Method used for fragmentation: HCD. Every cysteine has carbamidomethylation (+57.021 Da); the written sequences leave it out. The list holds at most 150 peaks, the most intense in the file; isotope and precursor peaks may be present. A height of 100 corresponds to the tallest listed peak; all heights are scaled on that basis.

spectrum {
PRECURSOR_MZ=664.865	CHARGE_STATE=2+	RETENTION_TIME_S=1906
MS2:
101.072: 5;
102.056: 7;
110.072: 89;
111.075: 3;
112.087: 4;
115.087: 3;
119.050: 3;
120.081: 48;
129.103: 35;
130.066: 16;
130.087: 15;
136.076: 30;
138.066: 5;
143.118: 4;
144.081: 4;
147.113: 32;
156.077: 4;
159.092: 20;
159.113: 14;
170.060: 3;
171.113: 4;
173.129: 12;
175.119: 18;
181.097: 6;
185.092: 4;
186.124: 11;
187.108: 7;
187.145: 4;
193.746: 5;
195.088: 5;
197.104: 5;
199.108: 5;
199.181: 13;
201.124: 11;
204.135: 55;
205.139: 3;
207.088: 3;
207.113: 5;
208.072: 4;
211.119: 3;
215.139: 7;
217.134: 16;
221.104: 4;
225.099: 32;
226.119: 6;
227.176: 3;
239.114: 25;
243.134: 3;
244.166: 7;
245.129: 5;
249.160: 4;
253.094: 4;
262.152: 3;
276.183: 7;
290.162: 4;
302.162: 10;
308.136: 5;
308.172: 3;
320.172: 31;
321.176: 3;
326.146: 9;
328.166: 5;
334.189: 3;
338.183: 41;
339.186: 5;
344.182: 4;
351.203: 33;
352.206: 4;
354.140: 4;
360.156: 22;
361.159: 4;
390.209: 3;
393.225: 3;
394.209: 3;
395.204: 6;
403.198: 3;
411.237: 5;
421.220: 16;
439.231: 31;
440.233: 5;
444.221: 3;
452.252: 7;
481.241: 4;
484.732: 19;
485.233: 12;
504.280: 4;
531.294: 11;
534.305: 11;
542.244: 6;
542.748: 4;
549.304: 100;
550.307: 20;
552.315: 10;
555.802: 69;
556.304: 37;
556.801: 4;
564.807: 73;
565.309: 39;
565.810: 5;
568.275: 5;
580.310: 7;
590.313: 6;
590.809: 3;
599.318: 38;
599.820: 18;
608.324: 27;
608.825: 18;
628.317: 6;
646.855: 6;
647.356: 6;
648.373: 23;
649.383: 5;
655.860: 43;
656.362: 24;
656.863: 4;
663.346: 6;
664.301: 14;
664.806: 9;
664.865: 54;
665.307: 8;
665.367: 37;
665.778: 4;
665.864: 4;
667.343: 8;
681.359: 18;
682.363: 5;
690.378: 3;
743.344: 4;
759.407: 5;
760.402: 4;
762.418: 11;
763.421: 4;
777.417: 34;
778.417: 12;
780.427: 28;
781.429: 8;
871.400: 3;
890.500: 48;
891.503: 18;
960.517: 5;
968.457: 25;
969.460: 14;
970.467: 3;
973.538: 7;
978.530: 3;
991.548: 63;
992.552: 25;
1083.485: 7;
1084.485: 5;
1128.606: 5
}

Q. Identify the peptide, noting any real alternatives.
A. ISHTIEVPTFGK
Confidence: 0.99
Alternative assignments: none

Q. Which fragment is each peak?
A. y1 (147.113), y2 (204.135), y3 (351.203), y4 (452.252), y5 (549.304), y6 (648.373), y7 (777.417), y8 (890.500), y9 (991.548), y10 (1128.606), y10(2+) (564.807), y11(2+) (608.324), b2 (201.124), b3 (338.183), b4 (439.231), b5 (552.315), b6 (681.359), b7 (780.427), b9 (978.530), y1-18 (129.103), y1-17 (130.087), y2-18 (186.124), y2-17 (187.108), y5-18 (531.294), y7-18 (759.407), y9-18 (973.538), y10-18(2+) (555.802), y11-18(2+) (599.318), b3-18 (320.172), b4-18 (421.220), b5-18 (534.305), b7-18 (762.418), b9-18 (960.517), a2 (173.129), a4 (411.237), p-18(2+) (655.860), p(2+) (664.865), internal PT-28 (171.113), internal PT-18 (181.097), internal TI-28 (187.145), internal SH-28 (197.104), internal PT (199.108), internal SH-18 (207.088), internal HT-28 (211.119), internal TI (215.139), internal HT-18 (221.104), internal SH (225.099), internal HT (239.114), internal IE (243.134), internal SHT-18 (308.136), internal SHT (326.146), internal TIE (344.182), internal PTFG (403.198), internal HTIE (481.241), Imm-E (102.056), Imm-H (110.072), Imm-F (120.081), Imm-H+i (111.075), y2+i (205.139), b3-18+i (321.176), b3+i (339.186), y3+i (352.206), b4+i (440.233), y5+i (550.307), y10-18(2+)+i (556.304), y10-18(2+)+2i (556.801), y10(2+)+i (565.309), y10(2+)+2i (565.810), y11-18(2+)+i (599.820), y11(2+)+i (608.825), p-18(2+)+i (656.362), p-18(2+)+2i (656.863), p(2+)+i (665.367), p(2+)+2i (665.864), b6+i (682.363), b7-18+i (763.421), y7+i (778.417), b7+i (781.429), y8+i (891.503), y9+i (992.552)

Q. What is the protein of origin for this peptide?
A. Apolipoprotein B-100 (APOB, P04114), residues 2746 to 2757.

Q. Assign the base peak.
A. The ion y5 accounts for m/z 549.304: the last 5 residues (PTFGK), charge 1+.